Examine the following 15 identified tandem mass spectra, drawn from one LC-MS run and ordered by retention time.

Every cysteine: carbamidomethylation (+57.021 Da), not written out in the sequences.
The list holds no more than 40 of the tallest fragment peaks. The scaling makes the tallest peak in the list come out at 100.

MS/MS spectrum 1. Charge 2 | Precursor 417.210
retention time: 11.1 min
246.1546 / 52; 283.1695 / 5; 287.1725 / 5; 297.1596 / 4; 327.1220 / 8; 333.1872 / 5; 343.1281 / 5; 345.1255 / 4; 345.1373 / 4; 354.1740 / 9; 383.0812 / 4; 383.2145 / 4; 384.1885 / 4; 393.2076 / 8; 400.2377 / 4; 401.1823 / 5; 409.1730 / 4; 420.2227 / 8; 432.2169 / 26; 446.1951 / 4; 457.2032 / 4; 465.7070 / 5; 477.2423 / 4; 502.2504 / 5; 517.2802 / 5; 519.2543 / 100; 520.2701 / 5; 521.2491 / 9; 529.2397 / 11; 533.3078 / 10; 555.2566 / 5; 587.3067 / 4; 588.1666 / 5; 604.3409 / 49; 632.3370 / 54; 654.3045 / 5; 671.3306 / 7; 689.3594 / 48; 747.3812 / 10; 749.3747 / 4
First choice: SGGLSADAR - high, 99%
What each peak is: y2 = 246.15, y4 = 432.22, y5 = 519.25, y6 = 632.34, y7 = 689.36, b4-H2O = 297.16, b5-H2O = 384.19
Probably mixed in: ACALSGTR, 2+, precursor 418.21. Ions: y3 = 333.19, y4 = 420.22, y5 = 533.31, y6 = 604.34

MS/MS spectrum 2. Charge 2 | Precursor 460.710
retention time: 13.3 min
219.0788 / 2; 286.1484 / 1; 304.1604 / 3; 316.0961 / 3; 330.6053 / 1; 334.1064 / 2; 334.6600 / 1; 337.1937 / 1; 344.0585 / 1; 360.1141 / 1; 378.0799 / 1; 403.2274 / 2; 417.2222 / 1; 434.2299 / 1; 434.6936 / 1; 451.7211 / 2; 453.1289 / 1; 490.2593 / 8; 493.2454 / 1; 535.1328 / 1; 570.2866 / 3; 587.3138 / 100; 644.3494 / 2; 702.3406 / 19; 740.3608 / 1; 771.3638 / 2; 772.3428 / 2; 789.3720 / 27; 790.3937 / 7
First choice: MSDPSVER - high, 99%
What each peak is: y2 = 304.16, y3 = 403.23, y4 = 490.26, y5 = 587.31, y6 = 702.34, y7 = 789.37, b2 = 219.08, b3 = 334.11, y2-H2O = 286.15, y5-NH3 = 570.29, y7-H2O = 771.36, y7-NH3 = 772.34, b3-H2O = 316.10

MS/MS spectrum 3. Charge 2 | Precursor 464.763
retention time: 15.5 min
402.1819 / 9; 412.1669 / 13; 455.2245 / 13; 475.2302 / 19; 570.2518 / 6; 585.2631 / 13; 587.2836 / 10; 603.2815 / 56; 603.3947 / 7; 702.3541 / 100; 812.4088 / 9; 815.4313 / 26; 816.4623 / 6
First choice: ILVQGNER - high, 99%
What each peak is: y4 = 475.23, y5 = 603.28, y6 = 702.35, y7 = 815.43, y5-H2O = 585.26

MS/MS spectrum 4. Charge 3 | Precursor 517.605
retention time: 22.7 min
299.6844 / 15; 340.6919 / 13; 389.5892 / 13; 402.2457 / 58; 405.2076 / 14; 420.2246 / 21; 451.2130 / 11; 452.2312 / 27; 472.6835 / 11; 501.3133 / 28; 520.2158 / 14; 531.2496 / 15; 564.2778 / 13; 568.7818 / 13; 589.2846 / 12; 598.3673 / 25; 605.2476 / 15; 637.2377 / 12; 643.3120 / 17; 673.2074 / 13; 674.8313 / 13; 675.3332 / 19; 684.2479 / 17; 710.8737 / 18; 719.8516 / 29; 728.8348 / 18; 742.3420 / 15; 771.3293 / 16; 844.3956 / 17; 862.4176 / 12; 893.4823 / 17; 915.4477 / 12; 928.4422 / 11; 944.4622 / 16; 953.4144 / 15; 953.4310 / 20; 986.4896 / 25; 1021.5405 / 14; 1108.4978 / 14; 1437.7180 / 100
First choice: IGVSAHASDDPVGVAR - fairly high, 90%
What each peak is: y4 = 402.25, y5 = 501.31, y6 = 598.37, y6^2 = 299.68, y9 = 915.45, y10 = 986.49, y15 = 1437.72, b10 = 953.43, y12-NH3^2 = 589.28

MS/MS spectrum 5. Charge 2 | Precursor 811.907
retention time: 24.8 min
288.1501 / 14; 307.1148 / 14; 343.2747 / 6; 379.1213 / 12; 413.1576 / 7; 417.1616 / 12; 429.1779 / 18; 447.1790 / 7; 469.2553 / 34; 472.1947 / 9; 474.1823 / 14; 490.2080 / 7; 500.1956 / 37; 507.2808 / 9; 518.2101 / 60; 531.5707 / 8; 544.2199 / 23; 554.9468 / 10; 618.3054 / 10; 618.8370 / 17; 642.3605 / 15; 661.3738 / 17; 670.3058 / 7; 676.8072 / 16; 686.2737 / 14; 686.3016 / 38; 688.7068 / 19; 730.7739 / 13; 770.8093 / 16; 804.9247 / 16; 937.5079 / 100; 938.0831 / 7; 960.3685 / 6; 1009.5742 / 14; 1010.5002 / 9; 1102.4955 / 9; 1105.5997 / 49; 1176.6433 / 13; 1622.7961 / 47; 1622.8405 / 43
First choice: TETDAPAPPTPVEAAR - fairly high, 90%
What each peak is: y6 = 642.36, y9 = 937.51, y9^2 = 469.26, y11 = 1105.60, y12 = 1176.64, b4 = 447.18, b5 = 518.21, b7 = 686.30, b5-H2O = 500.20, parent = 1622.80, int(ETDA) = 417.16

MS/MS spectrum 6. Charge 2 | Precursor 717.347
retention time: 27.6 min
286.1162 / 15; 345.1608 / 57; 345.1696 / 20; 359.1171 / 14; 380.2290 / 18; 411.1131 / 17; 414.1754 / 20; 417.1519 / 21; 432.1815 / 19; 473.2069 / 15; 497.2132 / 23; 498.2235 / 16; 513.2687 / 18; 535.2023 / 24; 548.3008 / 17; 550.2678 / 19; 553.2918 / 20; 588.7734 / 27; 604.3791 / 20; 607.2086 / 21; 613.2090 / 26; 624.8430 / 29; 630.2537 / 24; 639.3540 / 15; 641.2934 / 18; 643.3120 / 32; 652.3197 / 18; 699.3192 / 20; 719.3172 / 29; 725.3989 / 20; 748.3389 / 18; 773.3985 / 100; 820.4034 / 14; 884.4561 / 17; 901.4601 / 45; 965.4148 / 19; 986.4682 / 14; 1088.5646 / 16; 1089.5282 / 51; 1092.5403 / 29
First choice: NMVSTQPELVCR - fairly high, 90%
What each peak is: y6 = 773.40, y7 = 901.46, y9 = 1089.53, b3 = 345.16, b4-H2O = 414.18

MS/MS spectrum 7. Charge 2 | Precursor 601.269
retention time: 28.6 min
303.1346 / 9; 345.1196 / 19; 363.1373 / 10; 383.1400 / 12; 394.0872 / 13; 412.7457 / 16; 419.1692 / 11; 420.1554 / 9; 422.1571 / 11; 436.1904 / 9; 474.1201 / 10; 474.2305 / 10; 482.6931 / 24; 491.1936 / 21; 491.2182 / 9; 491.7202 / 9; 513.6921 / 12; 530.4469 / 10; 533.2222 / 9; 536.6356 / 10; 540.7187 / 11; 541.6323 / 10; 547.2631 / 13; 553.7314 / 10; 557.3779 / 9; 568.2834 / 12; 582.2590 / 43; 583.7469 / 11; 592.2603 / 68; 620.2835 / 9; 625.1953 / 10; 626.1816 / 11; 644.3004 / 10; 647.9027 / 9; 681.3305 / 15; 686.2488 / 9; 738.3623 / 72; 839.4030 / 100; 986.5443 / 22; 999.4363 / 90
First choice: TTCTGVEMFR - high, 99%
What each peak is: y4 = 582.26, y5 = 681.33, y6 = 738.36, y7 = 839.40, y8 = 999.44, b3 = 363.14, y8-H2O^2 = 491.22, b3-H2O = 345.12, parent-H2O^2 = 592.26, int(TCTG) = 420.16, y8-H2O^2 13C = 491.72

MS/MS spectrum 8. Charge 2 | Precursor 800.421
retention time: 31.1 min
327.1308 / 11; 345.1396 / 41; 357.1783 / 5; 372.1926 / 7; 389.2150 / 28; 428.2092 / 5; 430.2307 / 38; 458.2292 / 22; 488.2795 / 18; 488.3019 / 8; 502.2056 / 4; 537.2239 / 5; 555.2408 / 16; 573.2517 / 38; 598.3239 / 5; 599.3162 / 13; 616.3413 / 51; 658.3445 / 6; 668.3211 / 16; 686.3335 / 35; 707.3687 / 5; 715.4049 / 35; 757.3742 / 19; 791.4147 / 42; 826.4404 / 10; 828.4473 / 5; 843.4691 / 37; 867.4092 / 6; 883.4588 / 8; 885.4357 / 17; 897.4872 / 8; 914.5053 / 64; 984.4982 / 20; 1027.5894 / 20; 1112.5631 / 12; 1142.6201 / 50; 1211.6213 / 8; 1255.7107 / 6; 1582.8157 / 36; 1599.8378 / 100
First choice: AGTDIDIAQVQVQNK - high, 99%
What each peak is: y3 = 389.22, y4 = 488.28, y5 = 616.34, y6 = 715.40, y7 = 843.47, y8 = 914.51, y9 = 1027.59, y10 = 1142.62, y11 = 1255.71, b4 = 345.14, b5 = 458.23, b6 = 573.25, b7 = 686.33, b8 = 757.37, b9 = 885.44, b10 = 984.50, b11 = 1112.56, b12 = 1211.62, y3-NH3 = 372.19, y5-NH3 = 599.32, y7-NH3 = 826.44, y8-NH3 = 897.49, b4-H2O = 327.13, b6-H2O = 555.24, b7-H2O = 668.32, b9-H2O = 867.41, a5 = 430.23, a7 = 658.34, parent-H2O^2 = 791.41, parent = 1599.84

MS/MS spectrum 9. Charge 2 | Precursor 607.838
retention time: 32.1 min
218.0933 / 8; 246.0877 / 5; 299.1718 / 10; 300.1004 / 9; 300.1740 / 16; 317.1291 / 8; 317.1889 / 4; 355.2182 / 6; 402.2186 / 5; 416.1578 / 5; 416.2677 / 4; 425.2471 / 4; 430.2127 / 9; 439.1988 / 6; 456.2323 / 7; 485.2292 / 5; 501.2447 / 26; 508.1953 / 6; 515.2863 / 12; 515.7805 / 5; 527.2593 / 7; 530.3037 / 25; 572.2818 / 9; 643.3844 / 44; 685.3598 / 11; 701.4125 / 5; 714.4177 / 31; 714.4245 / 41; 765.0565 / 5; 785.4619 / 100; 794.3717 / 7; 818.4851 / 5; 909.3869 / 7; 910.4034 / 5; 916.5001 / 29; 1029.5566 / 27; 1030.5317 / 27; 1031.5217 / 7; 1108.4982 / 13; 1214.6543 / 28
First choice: LANMAAINVAAR - high, 99%
What each peak is: y3 = 317.19, y4 = 416.27, y5 = 530.30, y6 = 643.38, y7 = 714.42, y8 = 785.46, y9 = 916.50, y10 = 1030.53, y10^2 = 515.78, b3 = 299.17, b4 = 430.21, b5 = 501.24, b6 = 572.28, b7 = 685.36, a4 = 402.22, int(NM-CO) = 218.09, int(NM) = 246.09, int(ANM) = 317.13

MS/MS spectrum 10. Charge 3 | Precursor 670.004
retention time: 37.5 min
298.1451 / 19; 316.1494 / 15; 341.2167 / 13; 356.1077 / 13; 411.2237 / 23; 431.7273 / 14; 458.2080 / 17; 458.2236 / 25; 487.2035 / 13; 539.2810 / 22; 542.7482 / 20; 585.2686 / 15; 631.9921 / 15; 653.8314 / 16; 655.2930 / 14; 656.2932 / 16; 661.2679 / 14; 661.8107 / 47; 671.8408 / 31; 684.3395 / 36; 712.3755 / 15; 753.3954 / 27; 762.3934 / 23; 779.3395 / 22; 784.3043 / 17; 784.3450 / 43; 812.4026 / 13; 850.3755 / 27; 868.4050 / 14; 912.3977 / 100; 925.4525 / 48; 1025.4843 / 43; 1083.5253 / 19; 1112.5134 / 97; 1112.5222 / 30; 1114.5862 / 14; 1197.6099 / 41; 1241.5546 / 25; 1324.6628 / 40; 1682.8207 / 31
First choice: DPLCVVQLSAGDGDAHVVR - fairly high, 90%
What each peak is: y7 = 753.40, y9 = 925.45, y11 = 1083.53, y13 = 1324.66, y14^2 = 712.38, y16 = 1682.82, b5 = 585.27, b6 = 684.34, b7 = 812.40, y13-H2O^2 = 653.83, int(VQL) = 341.22

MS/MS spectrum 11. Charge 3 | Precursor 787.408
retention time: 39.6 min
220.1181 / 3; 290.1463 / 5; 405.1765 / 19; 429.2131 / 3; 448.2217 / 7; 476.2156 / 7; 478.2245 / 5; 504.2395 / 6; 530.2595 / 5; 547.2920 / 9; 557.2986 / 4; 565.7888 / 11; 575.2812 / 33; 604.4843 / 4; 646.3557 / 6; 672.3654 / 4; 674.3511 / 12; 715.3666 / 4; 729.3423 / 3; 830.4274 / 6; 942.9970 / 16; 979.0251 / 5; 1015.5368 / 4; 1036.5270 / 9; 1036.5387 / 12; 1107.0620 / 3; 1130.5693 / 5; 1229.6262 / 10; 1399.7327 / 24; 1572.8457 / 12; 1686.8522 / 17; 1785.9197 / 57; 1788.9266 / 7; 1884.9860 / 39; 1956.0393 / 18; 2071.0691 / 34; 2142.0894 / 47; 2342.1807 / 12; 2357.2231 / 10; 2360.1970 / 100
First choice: FAADAVVDTAGIVNGKPGEIVCR isolated at M+1 - fairly high, 90%
What each peak is: y4 = 547.29, y7 = 830.43, y9 = 1015.54, b3 = 290.15, b4 = 405.18, b5 = 476.22, b6 = 575.28, b7 = 674.35, y6-H2O = 715.37, a5 = 448.22, a7 = 646.36

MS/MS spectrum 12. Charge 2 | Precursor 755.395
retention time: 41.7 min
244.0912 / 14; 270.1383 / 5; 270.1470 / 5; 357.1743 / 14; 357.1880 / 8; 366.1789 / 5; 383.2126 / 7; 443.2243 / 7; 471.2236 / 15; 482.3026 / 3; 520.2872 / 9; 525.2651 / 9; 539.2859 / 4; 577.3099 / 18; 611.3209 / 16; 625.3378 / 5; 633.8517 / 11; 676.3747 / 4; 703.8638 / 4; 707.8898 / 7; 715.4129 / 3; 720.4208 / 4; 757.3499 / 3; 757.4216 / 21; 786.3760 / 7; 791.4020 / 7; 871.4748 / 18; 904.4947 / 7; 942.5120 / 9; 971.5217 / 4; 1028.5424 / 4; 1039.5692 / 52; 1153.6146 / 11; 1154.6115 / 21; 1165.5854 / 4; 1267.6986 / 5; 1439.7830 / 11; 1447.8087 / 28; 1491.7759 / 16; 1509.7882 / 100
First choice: DQINPAFLLDHAR - high, 99%
What each peak is: y3 = 383.21, y5 = 611.32, y7 = 871.47, y8 = 942.51, y9 = 1039.57, y9^2 = 520.29, y10 = 1153.61, y10^2 = 577.31, y11^2 = 633.85, b2 = 244.09, b3 = 357.17, b4 = 471.22, b7 = 786.38, y11-NH3^2 = 625.34, a4 = 443.22, int(LDH) = 366.18

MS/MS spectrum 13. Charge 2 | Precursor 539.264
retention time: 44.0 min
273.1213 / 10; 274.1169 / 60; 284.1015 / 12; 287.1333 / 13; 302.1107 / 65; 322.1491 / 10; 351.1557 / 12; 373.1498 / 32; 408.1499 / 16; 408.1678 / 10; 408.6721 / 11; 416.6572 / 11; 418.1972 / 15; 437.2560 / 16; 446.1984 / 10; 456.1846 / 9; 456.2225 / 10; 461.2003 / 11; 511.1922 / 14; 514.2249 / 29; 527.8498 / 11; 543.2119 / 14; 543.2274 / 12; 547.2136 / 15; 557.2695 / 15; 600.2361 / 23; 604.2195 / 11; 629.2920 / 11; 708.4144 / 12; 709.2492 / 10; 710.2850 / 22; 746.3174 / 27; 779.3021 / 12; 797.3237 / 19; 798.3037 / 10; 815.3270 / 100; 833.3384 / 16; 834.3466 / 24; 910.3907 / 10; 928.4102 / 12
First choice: DWASTGQSIL - fairly high, 90%
What each peak is: b2 = 302.11, b3 = 373.15, b7 = 746.32, b8 = 833.34, b2-H2O = 284.10, b5-H2O = 543.23, b6-H2O = 600.24, b8-H2O = 815.33, b9-H2O = 928.41, a2 = 274.12, int(GQS) = 273.12, int(TGQ) = 287.13

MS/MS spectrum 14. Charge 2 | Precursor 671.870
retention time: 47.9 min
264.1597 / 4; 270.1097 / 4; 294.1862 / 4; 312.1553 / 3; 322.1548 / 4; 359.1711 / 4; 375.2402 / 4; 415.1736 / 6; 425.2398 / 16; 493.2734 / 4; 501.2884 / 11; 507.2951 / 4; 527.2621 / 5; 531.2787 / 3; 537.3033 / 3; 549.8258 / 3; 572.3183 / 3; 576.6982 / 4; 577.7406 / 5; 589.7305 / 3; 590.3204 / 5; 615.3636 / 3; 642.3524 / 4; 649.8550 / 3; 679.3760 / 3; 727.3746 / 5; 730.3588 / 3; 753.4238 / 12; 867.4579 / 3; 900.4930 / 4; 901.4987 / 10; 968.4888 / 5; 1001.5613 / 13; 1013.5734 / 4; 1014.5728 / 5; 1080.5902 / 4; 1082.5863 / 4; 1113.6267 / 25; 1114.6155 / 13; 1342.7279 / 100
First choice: DITLFHELLNK - high, 99%
What each peak is: y6 = 753.42, y7 = 900.49, y8 = 1013.57, y8^2 = 507.30, y9 = 1114.62, b5 = 590.32, b6 = 727.37, b9 = 1082.59, b3-H2O = 312.16, b4-H2O = 425.24, parent = 1342.73, int(HELL) = 493.27, int(LFHE) = 527.26, y8 13C = 1014.57

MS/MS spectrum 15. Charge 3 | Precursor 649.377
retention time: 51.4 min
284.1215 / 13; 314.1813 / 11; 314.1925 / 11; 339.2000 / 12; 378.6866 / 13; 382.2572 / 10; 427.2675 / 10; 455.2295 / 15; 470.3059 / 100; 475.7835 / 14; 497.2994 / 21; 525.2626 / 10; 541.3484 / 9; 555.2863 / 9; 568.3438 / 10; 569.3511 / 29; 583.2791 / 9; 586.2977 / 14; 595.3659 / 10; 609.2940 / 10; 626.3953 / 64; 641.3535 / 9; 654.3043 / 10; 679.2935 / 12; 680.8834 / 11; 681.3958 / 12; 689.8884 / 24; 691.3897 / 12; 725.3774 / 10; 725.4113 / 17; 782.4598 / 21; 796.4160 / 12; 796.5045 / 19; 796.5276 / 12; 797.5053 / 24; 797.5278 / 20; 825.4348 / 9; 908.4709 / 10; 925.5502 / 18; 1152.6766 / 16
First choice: GAAAILAPEGGLEGLGVPVVR - fairly high, 90%
What each peak is: y4 = 470.31, y6 = 626.40, y8 = 796.50, y9 = 925.55, y12 = 1152.68, y13^2 = 641.35, y14^2 = 689.89, y15^2 = 725.41, b6 = 497.30, b7 = 568.34, b11 = 908.47, y14-H2O^2 = 680.88, int(PEG) = 284.12

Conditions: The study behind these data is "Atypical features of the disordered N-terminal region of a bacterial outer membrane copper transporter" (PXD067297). The sample under study is from Caulobacter vibrioides NA1000. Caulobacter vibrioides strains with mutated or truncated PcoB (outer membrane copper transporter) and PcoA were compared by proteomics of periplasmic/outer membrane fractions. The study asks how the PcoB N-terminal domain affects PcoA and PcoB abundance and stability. Digestion: trypsin. The spectra were recorded on timsTOF Pro.